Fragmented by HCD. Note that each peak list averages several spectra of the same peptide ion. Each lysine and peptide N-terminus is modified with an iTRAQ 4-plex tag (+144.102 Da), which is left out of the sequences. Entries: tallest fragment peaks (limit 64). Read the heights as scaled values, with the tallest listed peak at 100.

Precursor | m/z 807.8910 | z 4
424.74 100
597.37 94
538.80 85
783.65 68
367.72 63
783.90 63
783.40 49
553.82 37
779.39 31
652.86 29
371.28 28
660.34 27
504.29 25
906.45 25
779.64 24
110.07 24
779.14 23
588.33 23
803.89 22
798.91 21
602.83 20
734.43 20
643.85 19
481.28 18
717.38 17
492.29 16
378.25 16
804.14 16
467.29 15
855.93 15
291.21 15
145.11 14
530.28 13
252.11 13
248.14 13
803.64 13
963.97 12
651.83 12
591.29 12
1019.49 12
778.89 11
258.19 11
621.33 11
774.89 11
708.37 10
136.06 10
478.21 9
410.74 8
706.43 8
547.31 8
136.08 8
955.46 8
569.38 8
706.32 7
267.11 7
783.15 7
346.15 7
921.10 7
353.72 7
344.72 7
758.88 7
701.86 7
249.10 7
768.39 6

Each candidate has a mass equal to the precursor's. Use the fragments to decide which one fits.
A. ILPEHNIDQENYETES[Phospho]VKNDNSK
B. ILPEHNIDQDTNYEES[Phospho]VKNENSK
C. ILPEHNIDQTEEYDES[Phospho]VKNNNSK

Answer: B (ILPEHNIDQDTNYEES[Phospho]VKNENSK). Matched b and y ions stand at 13 for A, 16 for B and 13 for C.

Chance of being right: 0.98
Labelled peaks:
mz,ion
110.07,Imm-H
136.08,Imm-Y
145.11,tag ion
249.10,EH-H2O internal
252.11,HN internal
258.19,b1
267.11,EH internal
291.21,y1
367.72,b5++
371.28,b2
378.25,y2
424.74,b6++
478.21,PEHN internal
481.28,b7++
492.29,y3
504.29,y6++
530.28,b8-NH3++
538.80,b8++
553.82,y7++
569.38,a4
588.33,y8-H3PO4++
591.29,PEHNI internal
597.37,b4
602.83,b9++
621.33,y4
651.83,b10-NH3++
652.86,y9-H3PO4++
660.34,b10++
706.32,PEHNID internal
706.43,a5
734.43,b5
758.88,b12-H2O++
783.40,prec-H3PO4++++
783.65,prec-H3PO4++++ isotope
783.90,prec-H3PO4++++ 2nd isotope
798.91,y11-H3PO4++
803.64,prec-NH3++++
803.89,prec-NH3++++ isotope
804.14,prec-NH3++++ 2nd isotope
855.93,y12-H3PO4++
906.45,y13-H3PO4++
963.97,y14-H3PO4++